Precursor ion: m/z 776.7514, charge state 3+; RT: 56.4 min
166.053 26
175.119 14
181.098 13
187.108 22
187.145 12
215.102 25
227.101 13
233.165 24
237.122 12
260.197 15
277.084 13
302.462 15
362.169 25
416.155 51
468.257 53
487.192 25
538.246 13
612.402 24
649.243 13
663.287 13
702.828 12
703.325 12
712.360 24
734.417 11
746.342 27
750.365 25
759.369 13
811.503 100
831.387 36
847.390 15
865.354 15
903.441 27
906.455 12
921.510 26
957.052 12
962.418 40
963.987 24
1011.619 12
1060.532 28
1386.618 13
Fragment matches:
mz,ion
260.197,y2
811.503,y7
1011.619,y9
957.052,y17++
416.155,b3
487.192,b4
538.246,b9++
702.828,b12++
759.369,b13++
831.387,b7-H2O
750.365,b13-H2O++
703.325,b12++ iso1
ID: DYHAPKHPELESIPNLQVIK
Confidence: 90%
Competing matches: none close
Share of listed intensity explained: 36% | Protein: Plectin/eS10 N-terminal domain-containing protein (100117021, A0A7M7LIT0) | Taxon: Nasonia vitripennis | Observed mass: 2327.232 Da

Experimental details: Source species: Nasonia vitripennis. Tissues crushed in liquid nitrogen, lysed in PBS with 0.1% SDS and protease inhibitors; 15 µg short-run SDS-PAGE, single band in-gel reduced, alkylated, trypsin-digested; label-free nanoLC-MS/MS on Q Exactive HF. Proteolysis was carried out with trypsin. Mass spectrometer: Q Exactive HF.